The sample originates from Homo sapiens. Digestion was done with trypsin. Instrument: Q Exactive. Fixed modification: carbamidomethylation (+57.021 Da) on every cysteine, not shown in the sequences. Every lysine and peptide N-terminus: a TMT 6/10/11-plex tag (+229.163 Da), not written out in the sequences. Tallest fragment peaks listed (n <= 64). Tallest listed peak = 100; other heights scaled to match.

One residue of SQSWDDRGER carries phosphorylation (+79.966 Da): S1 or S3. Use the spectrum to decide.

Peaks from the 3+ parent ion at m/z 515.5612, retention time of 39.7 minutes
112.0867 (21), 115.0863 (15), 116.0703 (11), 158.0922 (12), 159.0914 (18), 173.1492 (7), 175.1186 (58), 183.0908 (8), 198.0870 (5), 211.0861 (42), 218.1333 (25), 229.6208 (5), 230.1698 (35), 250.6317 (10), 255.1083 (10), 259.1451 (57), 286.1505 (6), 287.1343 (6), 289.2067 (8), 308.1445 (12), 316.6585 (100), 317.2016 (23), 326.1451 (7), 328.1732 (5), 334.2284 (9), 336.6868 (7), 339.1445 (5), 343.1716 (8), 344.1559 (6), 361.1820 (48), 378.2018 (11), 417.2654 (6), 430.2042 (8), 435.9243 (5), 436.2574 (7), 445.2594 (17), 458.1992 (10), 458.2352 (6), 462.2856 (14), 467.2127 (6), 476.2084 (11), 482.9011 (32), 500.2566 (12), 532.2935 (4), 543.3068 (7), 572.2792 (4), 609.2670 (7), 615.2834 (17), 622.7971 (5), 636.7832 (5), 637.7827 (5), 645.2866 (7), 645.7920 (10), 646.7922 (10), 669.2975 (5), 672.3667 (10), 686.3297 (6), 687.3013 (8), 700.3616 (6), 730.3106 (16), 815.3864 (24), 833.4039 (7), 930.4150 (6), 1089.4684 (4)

Judged by b1 at 317.2016 and b2 at 445.2594, the fit is to S3 and not to S1. The site of modification is S3; the peptide is SQS[Phospho]WDDRGER.

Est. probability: 99%
Fragment assignments: 175.12 = y1 | 361.18 = y3 | 259.15 = y4^2+ | 316.66 = y5^2+ | 467.21 = y7^2+ | 317.20 = b1 | 445.26 = b2 | 158.09 = y1-NH3 | 286.15 = y2-H2O | 287.13 = y2-NH3 | 343.17 = y3-H2O | 344.16 = y3-NH3 | 500.26 = y4-NH3 | 250.63 = y4-NH3^2+ | 615.28 = y5-NH3 | 308.14 = y5-NH3^2+ | 730.31 = y6-NH3 | 700.36 = b4-H3PO4 | 815.39 = b5-H3PO4 | 930.42 = b6-H3PO4 | 289.21 = a1 | 417.27 = a2 | 482.90 = parent-H3PO4^3+ | 458.20 = DRGE internal | 112.09 = immonium R-NH3 | 159.09 = immonium W | 230.17 = whole tag